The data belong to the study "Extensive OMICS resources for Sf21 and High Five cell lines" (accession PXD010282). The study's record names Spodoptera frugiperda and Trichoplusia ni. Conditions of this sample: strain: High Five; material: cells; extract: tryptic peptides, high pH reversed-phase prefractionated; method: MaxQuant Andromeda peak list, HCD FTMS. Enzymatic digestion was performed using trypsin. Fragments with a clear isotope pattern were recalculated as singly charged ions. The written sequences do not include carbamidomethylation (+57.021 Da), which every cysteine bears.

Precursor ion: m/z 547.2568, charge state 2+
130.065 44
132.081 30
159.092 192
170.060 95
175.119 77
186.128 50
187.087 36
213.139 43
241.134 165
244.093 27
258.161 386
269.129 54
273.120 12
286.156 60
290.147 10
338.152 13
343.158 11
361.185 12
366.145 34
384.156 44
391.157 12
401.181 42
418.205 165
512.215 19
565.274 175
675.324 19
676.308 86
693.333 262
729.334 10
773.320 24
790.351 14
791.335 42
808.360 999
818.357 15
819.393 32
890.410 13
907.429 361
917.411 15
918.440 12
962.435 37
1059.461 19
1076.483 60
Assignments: 175.119 is y1 +R, 290.147 is y2 +D, 361.185 is y3 +A, 418.205 is y4 +G, 565.274 is y5 +F, 693.333 is y6 +Q, 808.360 is y7 +D, 907.429 is y8 +V, 286.156 is b2 +WV, 401.181 is b3 +D, 676.308 is b5 +QF, 273.120 is y2-NH3, 675.324 is y6-H2O, 790.351 is y7-H2O, 791.335 is y7-NH3, 890.410 is y8-NH3, 512.215 is b4-NH3, 258.161 is a2, 244.093 is internal DQ, 159.092 is W immonium
Best hit: WVDQFGADR
Certainty: almost certain
Calculated monoisotopic mass: 1092.4989 Da | Precursor mass error: +0.2 ppm | Bonds covered: 8 of 8 | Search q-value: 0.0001 | Protein match: Trifunctional enzyme subunit alpha, mitochondrial (LOC113493488, A0A7E5VG73) | Protein's organism: Trichoplusia ni | Precursor neutral mass: 1092.499 Da | Residues the ladder does not order: none